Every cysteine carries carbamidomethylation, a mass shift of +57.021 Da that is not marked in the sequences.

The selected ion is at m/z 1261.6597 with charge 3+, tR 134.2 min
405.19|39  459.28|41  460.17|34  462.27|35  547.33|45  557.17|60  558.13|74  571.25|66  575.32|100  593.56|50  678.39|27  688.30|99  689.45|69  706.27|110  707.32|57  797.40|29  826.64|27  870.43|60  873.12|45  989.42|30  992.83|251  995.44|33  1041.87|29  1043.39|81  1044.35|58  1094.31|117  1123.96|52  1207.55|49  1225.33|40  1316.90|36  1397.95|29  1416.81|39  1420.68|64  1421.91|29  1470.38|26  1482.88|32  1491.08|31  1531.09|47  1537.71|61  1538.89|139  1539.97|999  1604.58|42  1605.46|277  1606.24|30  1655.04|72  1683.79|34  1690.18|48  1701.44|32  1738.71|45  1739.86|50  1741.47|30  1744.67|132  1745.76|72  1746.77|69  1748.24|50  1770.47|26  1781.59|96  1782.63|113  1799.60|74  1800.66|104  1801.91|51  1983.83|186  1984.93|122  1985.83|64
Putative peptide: QYIAVMPGEYQGTVYVPAAPGGITLYGTGEKPIDVK
Estimated probability: 0.90
Molecular formula: C174H268N40O52S; Precursor mass error: +7.8 ppm; Intensity explained: 45%; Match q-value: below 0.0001; Protein match: Putative acyl-CoA thioester hydrolase YbhC (ybhC, P46130); Taxon: Escherichia coli; Neutral mass: 3781.957 Da; Residues the ladder does not order: Q1-I3, A4-V5, P7-E9, Y10-V14, P17-A19, P20-I23, T24-Y26, G27-K31, P32-K36
Interpreted peaks: b3 = 405.19, b4-NH3 = 459.28, b5-H2O = 557.17, b5-NH3 = 558.13, y5 = 571.25, b5 = 575.32, b6-H2O = 688.30, b6 = 706.27, b6 M+1 = 707.32, y17^2 = 873.12, b9 = 989.42, y20^2 = 992.83, y21^2 = 1041.87, y10 = 1043.39, y10 M+1 = 1044.35, y27^2 = 1397.95, y13 = 1420.68, b14 = 1537.71, y30^2 = 1538.89, y31^2 = 1604.58, b15-NH3 = 1683.79, y17 = 1744.67, y17 M+1 = 1745.76, b16-H2O = 1781.59, b16-H2O M+1 = 1782.63, b16 = 1799.60, y20 = 1983.83, y20 M+1 = 1984.93

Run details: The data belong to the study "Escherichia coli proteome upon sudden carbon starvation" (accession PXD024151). This one is from Escherichia coli. Proteins were subjected to digestion with trypsin. Fragmentation: CID; instrument: LTQ Orbitrap Elite. Expect fragment mass errors of up to 0.5 m/z.